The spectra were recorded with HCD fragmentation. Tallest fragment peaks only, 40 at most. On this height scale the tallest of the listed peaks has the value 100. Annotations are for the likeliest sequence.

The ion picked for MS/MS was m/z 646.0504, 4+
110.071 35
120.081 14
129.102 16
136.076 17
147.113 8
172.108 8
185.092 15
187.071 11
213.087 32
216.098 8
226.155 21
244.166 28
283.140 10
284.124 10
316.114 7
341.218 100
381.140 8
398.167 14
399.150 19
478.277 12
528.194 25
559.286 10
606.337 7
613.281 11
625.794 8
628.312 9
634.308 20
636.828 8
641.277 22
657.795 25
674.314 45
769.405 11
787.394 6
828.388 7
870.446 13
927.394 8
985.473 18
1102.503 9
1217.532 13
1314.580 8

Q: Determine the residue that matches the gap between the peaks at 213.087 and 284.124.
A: Measured gap 71.037 versus residue mass 71.037: a match to alanine (A).

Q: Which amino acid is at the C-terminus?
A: Lysine, i.e. K.

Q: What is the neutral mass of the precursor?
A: Neutral mass: 2580.172 Da; formula: (m/z − 1.00728) × 4.

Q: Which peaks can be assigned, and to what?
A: 147.113: y1 | 244.166: y2 | 341.218: y3 | 478.277: y4 | 606.337: y5 | 769.405: y6 | 870.446: y7 | 985.473: y8 | 634.308: y11^2 | 213.087: b2 | 284.124: b3 | 399.150: b4 | 528.194: b5 | 641.277: b6 | 1314.580: b12 | 657.795: b12^2 | 129.102: y1-H2O | 226.155: y2-H2O | 625.794: y11-NH3^2 | 381.140: b4-H2O | 185.092: a2 | 613.281: a6 | 187.071: internal DA | 283.140: internal PGQ | 316.114: internal ADE | 398.167: internal DPGQ | 559.286: internal PKGEF | 674.314: internal PKGEFD | 110.071: H immonium | 120.081: F immonium | 136.076: Y immonium

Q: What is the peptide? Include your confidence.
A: PDADELPKGEFDPGQDTYQHPPK (99%)

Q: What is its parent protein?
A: Aconitate hydratase, mitochondrial (ACO2, Q99798), residues 527 to 549.

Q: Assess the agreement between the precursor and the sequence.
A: Against the calculated m/z of 646.0515, the error is -1.7 ppm.